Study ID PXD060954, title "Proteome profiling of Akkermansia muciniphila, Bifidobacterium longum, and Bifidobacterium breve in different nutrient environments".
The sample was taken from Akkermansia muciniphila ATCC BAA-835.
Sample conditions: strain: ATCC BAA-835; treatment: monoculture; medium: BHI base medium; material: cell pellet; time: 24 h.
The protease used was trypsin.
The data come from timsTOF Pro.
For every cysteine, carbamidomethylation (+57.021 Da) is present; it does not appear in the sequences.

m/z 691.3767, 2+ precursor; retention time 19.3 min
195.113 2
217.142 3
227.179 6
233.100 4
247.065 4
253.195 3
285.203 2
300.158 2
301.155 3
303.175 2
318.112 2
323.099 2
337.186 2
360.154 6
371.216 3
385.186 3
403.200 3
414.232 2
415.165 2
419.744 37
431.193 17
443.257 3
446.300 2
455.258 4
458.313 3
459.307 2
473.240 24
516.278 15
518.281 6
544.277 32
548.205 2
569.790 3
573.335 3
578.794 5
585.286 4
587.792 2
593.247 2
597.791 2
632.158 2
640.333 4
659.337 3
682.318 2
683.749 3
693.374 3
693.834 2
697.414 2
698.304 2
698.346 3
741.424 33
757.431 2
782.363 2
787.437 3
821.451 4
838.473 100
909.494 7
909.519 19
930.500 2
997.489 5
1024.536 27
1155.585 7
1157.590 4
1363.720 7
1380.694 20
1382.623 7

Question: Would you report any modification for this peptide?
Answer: Nope.

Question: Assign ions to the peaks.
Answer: PP internal at 195.113, b(2) at 227.179, MDA internal at 318.112, APPA internal at 337.186, y(7)^2+ at 371.216, MDAP internal at 415.165, y(8)^2+ at 419.744, LMDA internal at 431.193, y(9)^2+ at 455.258, y(4) at 458.313, b(4) at 473.240, b(5) at 544.277, y(11)-NH3^2+ at 569.790, y(5) at 573.335, y(7) at 741.424, y(8)-NH3 at 821.451, y(8) at 838.473, y(9) at 909.519, y(10) at 1024.536, y(11) at 1155.585

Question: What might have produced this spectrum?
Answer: {"LLMDAPPADVIAR": 0.99}

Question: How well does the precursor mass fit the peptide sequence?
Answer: From the calculated m/z, 691.3790, an error of -3.4 ppm follows.

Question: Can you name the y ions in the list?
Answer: y4, y5, y7, y8, y9, y10 and y11.